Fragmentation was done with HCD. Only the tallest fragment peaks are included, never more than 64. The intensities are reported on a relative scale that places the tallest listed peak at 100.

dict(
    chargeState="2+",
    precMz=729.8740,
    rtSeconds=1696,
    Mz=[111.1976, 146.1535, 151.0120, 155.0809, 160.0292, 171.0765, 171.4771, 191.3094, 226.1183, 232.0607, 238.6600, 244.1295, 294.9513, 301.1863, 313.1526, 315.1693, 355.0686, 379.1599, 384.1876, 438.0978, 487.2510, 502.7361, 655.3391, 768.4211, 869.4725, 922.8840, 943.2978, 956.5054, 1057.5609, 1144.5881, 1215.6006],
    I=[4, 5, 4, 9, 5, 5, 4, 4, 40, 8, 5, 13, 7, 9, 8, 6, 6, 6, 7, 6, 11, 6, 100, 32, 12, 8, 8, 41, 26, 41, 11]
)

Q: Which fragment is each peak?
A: 301.1863 (y3 +GPK), 487.2510 (y5 +GE), 655.3391 (y7 +PA), 768.4211 (y8 +L), 869.4725 (y9 +T), 956.5054 (y10 +S), 1057.5609 (y11 +T), 1144.5881 (y12 +S), 244.1295 (b3 +ATA), 315.1693 (b4 +A), 1215.6006 (b14), 155.0809 (b2-H2O), 226.1183 (b3-H2O), 384.1876 (b5-H2O)

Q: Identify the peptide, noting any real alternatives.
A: ATAASTSTLPAGEGPK, 0.99

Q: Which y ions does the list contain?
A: y3, y5, y7, y8, y9, y10, y11 and y12.

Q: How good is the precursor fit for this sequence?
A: The calculated value is m/z 729.8754, and the resulting error is -1.9 ppm.

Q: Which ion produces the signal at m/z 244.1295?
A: The ion b3 accounts for m/z 244.1295: the first 3 residues (ATA), charge 1+.